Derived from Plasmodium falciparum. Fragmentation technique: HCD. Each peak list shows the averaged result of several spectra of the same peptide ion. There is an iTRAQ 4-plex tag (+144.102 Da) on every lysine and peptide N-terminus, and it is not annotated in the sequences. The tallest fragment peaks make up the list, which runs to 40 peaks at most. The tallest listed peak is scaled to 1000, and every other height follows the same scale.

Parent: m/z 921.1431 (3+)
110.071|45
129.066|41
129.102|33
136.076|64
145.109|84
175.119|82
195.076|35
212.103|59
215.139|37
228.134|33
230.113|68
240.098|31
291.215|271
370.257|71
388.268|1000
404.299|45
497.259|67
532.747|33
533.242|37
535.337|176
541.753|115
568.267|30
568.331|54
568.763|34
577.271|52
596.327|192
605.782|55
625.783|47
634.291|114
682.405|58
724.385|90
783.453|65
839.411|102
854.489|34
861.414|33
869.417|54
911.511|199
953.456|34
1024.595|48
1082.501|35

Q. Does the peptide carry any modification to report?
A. Nope.

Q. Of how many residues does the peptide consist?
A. Peptide length = 23 residues.

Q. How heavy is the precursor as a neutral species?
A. M = (m/z − 1.00728) × 3 = 2760.407 Da.

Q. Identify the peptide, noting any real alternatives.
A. HTNVQDNEAGGITQQIGATFFPK, 99%

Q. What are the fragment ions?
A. 291.215 y1 +K; 388.268 y2 +P; 535.337 y3 +F; 682.405 y4 +F; 783.453 y5 +T; 854.489 y6 +A; 911.511 y7 +G; 1024.595 y8 +I; 497.259 b3 +HTN; 596.327 b4 +V; 724.385 b5 +Q; 839.411 b6 +D; 953.456 b7 +N; 1082.501 b8 +E; 541.753 b8^2; 577.271 b9^2 +A; 605.782 b10^2 +G; 634.291 b11^2 +G; 869.417 b15^2; 370.257 y2-H2O; 532.747 b8-H2O^2; 533.242 b8-NH3^2; 568.267 b9-H2O^2; 568.763 b9-NH3^2; 625.783 b11-NH3^2; 568.331 a4; 129.066 int AG; 212.103 int TQ-H2O; 215.139 int IT; 228.134 int VQ; 230.113 int TQ; 110.071 immonium H; 145.109 intact tag

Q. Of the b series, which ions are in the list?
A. b3, b4, b5, b6, b7, b8, b9, b10, b11 and b15.

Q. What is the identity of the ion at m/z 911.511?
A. m/z 911.511 is due to y7, that is, the last 7 residues (GATFFPK), charge 1+.

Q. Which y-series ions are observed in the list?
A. y1, y2, y3, y4, y5, y6, y7 and y8.